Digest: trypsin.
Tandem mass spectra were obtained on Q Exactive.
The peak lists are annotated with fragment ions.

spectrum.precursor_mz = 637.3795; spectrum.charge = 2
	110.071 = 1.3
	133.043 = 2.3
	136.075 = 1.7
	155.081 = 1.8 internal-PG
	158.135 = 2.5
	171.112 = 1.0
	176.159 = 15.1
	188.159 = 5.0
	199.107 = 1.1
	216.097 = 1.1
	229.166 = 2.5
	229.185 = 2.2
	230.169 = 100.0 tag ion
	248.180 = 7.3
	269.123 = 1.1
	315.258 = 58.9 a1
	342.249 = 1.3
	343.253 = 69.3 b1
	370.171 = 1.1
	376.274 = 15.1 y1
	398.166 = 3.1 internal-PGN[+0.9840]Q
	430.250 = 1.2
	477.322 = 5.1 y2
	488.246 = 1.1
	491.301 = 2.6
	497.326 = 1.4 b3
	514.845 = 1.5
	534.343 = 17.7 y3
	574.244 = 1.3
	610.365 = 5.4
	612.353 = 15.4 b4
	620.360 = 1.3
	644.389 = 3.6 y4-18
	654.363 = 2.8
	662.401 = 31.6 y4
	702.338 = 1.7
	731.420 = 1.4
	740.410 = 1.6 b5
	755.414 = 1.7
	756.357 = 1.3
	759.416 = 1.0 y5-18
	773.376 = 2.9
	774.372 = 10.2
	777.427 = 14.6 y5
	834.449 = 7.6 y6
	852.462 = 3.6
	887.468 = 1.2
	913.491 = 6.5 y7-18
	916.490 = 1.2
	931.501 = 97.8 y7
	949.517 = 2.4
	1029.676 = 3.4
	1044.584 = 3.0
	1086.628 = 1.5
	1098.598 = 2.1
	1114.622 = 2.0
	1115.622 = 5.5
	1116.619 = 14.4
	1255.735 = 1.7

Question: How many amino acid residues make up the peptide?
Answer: The peptide has 8 residues.

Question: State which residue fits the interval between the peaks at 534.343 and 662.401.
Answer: Difference 128.058, in line with glutamine (Q) (residue mass 128.059).

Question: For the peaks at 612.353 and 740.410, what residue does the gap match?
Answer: They sit 128.057 apart, and that matches glutamine (Q) (residue mass 128.059).

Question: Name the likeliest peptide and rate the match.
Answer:
1) [+229.1629]-IPGN[+0.9840]QGTK[+229.1629], very high